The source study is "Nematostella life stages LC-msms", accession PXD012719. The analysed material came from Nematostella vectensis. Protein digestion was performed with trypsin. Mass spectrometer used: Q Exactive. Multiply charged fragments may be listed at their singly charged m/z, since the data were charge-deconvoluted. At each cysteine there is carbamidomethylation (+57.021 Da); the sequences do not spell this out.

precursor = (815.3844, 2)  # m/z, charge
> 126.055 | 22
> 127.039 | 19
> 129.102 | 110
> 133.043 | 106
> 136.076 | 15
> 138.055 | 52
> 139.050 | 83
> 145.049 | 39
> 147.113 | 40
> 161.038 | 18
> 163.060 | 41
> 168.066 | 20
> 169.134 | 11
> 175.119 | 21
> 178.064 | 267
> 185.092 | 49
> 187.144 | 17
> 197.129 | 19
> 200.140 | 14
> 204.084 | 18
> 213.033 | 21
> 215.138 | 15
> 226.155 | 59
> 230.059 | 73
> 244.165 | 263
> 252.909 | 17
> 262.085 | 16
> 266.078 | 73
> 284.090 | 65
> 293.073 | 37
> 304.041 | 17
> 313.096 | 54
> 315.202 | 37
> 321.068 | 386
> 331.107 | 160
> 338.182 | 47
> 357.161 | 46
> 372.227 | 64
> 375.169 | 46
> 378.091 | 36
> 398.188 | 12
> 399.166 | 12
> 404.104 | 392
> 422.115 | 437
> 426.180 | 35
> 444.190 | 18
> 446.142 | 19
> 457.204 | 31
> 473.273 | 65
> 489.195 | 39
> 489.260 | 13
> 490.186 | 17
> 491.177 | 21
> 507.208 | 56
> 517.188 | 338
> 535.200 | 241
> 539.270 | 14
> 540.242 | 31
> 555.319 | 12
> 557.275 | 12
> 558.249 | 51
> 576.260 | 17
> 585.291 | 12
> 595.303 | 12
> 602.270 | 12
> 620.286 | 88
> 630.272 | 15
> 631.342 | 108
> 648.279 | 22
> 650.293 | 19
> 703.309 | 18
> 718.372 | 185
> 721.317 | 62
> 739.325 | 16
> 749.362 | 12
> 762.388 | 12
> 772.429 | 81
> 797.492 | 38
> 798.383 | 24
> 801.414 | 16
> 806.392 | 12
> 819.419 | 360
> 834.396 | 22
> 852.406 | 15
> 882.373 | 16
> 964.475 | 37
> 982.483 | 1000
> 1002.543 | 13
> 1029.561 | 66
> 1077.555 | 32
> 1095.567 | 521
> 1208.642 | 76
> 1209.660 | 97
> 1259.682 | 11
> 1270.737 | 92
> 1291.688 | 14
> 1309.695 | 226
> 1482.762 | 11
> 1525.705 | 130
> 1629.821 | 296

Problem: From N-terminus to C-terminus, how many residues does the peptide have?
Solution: The peptide is 15 residues long.

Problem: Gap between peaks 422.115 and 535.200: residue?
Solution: The residue matching the gap of 113.085 is leucine or isoleucine (L/I), residue mass 113.084.

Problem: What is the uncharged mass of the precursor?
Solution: Using (m/z − 1.00728) × 2, the mass is 1628.754 Da.

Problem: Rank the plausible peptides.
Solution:
- CCTLIYTSGTTGAPK: very high

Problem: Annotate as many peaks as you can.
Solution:
ion	m/z
y(1)	147.113
y(2)	244.165
y(3)	315.202
y(4)	372.227
y(5)	473.273
y(7)	631.342
y(8)	718.372
y(9)	819.419
y(10)	982.483
y(11)	1095.567
y(12)	1208.642
y(13)	1309.695
b(2)	321.068
b(3)	422.115
b(4)	535.200
b(5)	648.279
y(1)-H2O	129.102
y(2)-H2O	226.155
y(9)-H2O	801.414
y(10)-H2O	964.475
y(11)-H2O	1077.555
y(13)-H2O	1291.688
b(3)-H2O	404.104
b(4)-H2O	517.188
b(5)-H2O	630.272
a(1)	133.043
a(2)	293.073
a(4)	507.208
a(5)	620.286
TL-CO internal	187.144
TL-H2O internal	197.129
TL internal	215.138
CT internal	262.085
CTL-H2O internal	357.161
CTL internal	375.169
imm. Y	136.076

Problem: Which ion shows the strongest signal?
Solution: The signal at m/z 982.483 corresponds to y(10), namely the last 10 residues (YTSGTTGAPK), charge 1+.